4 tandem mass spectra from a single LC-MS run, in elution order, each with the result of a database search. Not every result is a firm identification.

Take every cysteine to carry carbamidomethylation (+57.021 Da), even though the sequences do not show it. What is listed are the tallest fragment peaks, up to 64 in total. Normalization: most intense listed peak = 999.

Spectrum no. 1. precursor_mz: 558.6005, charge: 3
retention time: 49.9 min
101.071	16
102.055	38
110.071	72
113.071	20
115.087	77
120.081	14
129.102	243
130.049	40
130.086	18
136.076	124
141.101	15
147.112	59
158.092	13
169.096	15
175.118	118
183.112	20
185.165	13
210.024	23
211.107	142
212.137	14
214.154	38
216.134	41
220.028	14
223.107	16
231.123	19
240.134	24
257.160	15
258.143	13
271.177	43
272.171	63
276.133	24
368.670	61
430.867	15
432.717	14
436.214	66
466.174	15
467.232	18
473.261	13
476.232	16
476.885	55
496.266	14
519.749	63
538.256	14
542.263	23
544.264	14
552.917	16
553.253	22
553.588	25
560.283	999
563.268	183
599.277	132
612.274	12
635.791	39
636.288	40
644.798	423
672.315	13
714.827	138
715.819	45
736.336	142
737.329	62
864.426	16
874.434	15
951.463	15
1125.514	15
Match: [Carbamyl]-SVRYSSSKHYSSSR - 0.90
Mods: carbamylation on the N-terminus
Chemical formula: C69H108N24O25
Bond coverage: 9 of 13
Source protein: Keratin, type I cytoskeletal 10 (KRT10, P13645)
Position in protein: 2-15
Residues the ladder does not order: S1-R3
Peak annotations: 175.12: y1, 436.21: y4, 599.28: y5, 736.34: y6, 368.67: y6(2+), 864.43: y7, 432.72: y7(2+), 951.46: y8, 476.23: y8(2+), 519.75: y9(2+), 1125.51: y10, 563.27: y10(2+), 644.80: y11(2+), 158.09: y1-NH3, 467.23: y8-H2O(2+), 635.79: y11-H2O(2+), 636.29: y11-NH3(2+), 110.07: immonium H, 136.08: immonium Y

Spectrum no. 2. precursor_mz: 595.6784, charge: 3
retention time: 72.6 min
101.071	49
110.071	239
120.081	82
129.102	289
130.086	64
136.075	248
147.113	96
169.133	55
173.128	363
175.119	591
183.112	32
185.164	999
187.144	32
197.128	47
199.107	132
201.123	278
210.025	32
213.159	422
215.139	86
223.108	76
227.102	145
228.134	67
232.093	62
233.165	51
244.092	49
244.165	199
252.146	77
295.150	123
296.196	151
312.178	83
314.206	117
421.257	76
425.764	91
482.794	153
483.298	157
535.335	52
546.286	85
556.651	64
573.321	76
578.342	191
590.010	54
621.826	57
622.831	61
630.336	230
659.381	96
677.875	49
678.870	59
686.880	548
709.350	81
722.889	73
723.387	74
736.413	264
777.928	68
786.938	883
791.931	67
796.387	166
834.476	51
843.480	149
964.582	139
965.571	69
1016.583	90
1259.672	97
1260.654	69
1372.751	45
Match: VLTVINQ[Deamidated]TQKENLRK - 0.70; alternatively VLTVIN[Deamidated]QTQKENLRK - 0.25
These differ only in where the modification sits.
Source protein: Large ribosomal subunit protein uL29 (RPL35, P42766)
Position in protein: 57-71
Peak annotations (best match): 147.11: y1, 659.38: y5, 1016.58: y8, 573.32: y9(2+), 1259.67: y10, 630.34: y10(2+), 1372.75: y11, 686.88: y11(2+), 736.41: y12(2+), 786.94: y13(2+), 843.48: y14(2+), 213.16: b2, 314.21: b3, 129.10: y1-H2O, 130.09: y1-NH3, 621.83: y10-NH3(2+), 677.88: y11-H2O(2+), 777.93: y13-H2O(2+), 834.48: y14-H2O(2+), 296.20: b3-H2O, 185.16: a2, 173.13: internal TV-CO, 183.11: internal TV-H2O, 187.14: internal LT-CO, 197.13: internal LT-H2O, 201.12: internal TV, 215.14: internal LT, 228.13: internal IN, 244.09: internal NQ[Deamidated], 101.07: immonium Q

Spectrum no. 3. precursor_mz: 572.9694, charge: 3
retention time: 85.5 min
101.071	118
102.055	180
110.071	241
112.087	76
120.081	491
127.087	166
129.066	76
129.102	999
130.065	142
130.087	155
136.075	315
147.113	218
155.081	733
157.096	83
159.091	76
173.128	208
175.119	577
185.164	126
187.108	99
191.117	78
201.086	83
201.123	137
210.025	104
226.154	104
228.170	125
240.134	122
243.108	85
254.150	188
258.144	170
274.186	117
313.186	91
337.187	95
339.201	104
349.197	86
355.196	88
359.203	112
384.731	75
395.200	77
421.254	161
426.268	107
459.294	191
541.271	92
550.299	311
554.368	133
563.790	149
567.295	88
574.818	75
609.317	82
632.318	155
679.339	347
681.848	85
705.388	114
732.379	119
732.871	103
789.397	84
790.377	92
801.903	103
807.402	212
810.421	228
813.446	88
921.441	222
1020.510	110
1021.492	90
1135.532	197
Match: PGVTVKDVNQQ[Deamidated]EFVR - 0.98
Mods: deamidation on Q11
Chemical formula: C75H121N21O25
Bond coverage: 14 of 14
Source protein: Small ribosomal subunit protein eS19 (RPS19, P39019)
Position in protein: 2-16
Residues the ladder does not order: none
Peak annotations: 175.12: y1, 274.19: y2, 421.25: y3, 550.30: y4, 679.34: y5, 807.40: y6, 921.44: y7, 1020.51: y8, 1135.53: y9, 632.32: y10(2+), 681.85: y11(2+), 732.38: y12(2+), 810.42: y14(2+), 155.08: b2, 254.15: b3, 355.20: b4, 349.20: b7(2+), 790.38: y6-NH3, 395.20: y6-H2O(2+), 801.90: y14-NH3(2+), 337.19: b4-H2O, 127.09: a2, 226.15: a3, 567.30: parent-NH3(3+), 129.10: internal GV-CO, 157.10: internal GV, 173.13: internal VT-CO, 201.12: internal VT, 228.17: internal VK, 240.13: internal GVT-H2O, 243.11: internal NQ, 258.14: internal GVT, 101.07: immonium Q, 102.06: immonium E, 112.09: immonium R-NH3, 120.08: immonium F

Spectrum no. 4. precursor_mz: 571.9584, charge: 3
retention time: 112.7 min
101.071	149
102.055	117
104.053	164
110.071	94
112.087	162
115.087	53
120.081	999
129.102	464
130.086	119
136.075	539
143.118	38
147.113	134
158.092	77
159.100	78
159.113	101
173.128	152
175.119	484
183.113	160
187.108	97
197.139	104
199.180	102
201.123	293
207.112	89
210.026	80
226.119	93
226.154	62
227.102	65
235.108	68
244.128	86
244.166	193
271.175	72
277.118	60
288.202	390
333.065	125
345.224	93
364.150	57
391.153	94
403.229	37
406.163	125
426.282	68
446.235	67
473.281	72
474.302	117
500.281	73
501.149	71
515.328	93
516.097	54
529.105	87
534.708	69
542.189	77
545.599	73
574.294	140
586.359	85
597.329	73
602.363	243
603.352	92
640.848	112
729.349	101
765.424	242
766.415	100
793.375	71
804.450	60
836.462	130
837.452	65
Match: EVN[Deamidated]KFQMAYSNLLR - 0.55; alternatively EVNKFQ[Deamidated]MAYSNLLR - 0.35
These differ only in where the modification sits.
Source protein: Signal recognition particle 14 kDa protein (SRP14, P37108)
Position in protein: 75-88
Peak annotations (best match): 175.12: y1, 288.20: y2, 515.33: y4, 602.36: y5, 765.42: y6, 836.46: y7, 158.09: y1-NH3, 271.18: y2-NH3, 729.35: b6-H2O, 102.06: a1, 201.12: a2, 207.11: internal AY-CO, 235.11: internal AY, 244.13: internal N[Deamidated]K, 101.07: immonium Q, 104.05: immonium M, 112.09: immonium R-NH3, 120.08: immonium F, 136.08: immonium Y

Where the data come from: Sample organism: Homo sapiens. Sample conditions: strain: primary erythroid progenitor (CFU-E) cells; material: whole cell lysate; clinical group: healthy donor; treatment: unstimulated, growth factor deprived; method: label-free LC-MS/MS, Q Exactive. The protease here was trypsin. Ion dissociation was performed by HCD.